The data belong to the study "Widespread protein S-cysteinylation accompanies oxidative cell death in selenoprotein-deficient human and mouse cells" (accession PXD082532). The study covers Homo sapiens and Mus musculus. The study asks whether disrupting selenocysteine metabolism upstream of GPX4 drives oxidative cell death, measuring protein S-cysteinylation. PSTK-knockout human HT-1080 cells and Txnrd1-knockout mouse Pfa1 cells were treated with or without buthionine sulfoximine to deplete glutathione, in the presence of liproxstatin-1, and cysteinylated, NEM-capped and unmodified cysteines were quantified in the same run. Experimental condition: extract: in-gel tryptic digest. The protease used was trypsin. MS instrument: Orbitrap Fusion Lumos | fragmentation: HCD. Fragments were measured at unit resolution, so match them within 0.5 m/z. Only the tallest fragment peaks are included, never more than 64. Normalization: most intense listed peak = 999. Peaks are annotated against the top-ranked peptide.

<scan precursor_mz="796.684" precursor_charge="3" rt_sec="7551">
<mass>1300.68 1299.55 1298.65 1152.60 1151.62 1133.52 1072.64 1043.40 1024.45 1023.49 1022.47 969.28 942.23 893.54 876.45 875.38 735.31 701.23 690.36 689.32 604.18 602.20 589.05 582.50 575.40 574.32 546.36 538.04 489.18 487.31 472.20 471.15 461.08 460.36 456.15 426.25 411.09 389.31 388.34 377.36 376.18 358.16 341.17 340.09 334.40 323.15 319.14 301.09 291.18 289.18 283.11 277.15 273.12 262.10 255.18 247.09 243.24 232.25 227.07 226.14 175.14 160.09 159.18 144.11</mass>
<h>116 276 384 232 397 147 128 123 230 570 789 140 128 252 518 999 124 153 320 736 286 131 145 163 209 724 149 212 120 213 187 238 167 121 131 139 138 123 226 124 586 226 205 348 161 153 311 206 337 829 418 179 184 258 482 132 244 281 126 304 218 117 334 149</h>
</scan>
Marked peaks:
144.11  a1
159.18  Imm-W
175.14  y1
232.25  y2
289.18  y3
291.18  a2
301.09  b2-H2O
319.14  b2
358.16  b3-H2O
376.18  b3
377.36  b3 iso1
388.34  y4
471.15  b4-H2O
489.18  b4
574.32  y5
575.40  y5 iso1
604.18  b5
689.32  y6
690.36  y6 iso1
701.23  b6
875.38  y7
876.45  y7 iso1
1022.47  y8
1023.49  y8 iso1
1133.52  y9-H2O
1151.62  y9
1152.60  y9 iso1
1298.65  y10
1299.55  y10 iso1
Peptide call: (ac)-EFGIDPQNM(ox)FEFWDWVGGR (confidence 75%)